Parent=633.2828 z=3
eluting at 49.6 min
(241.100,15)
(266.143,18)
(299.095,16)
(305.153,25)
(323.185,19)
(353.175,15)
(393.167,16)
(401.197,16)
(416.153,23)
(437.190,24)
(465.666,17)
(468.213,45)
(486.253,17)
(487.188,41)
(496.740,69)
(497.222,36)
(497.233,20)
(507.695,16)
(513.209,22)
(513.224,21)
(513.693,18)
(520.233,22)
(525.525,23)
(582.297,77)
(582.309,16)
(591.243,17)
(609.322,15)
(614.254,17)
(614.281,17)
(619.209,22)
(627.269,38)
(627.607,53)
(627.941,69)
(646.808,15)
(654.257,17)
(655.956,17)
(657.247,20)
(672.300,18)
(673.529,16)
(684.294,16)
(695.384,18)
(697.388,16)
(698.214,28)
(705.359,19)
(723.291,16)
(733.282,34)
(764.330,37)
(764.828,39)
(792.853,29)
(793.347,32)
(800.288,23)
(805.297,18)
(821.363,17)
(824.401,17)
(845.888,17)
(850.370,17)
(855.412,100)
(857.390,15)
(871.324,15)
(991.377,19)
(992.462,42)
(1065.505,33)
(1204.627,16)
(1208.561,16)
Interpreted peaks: 416.15 (internal-GGWD); 487.19 (internal-DYAH); 496.74 (y7 2+); 513.21 (b10-H2O 2+); 582.30 (y4); 627.61 (prec-NH3 3+); 627.94 (prec-NH3 3+ isotope); 654.26 (b7-H2O); 695.38 (y5); 792.85 (y12 2+); 821.36 (y13 2+); 855.41 (y6)
Best hit: QGAGGWDYAHC(cam)LPYFR
How sure: fairly high
Other contenders: none
Theoretical neutral mass: 1896.8366 Da
Precursor mass error: -5.3 ppm
Backbone bonds with an ion: 6 of 15
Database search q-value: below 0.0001
Order not fixed by the main ion series: Q1-A3, G5-A9, P13-R16

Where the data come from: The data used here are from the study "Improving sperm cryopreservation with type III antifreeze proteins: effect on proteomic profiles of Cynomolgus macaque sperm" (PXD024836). Digestion enzyme: trypsin. Recorded on timsTOF Pro.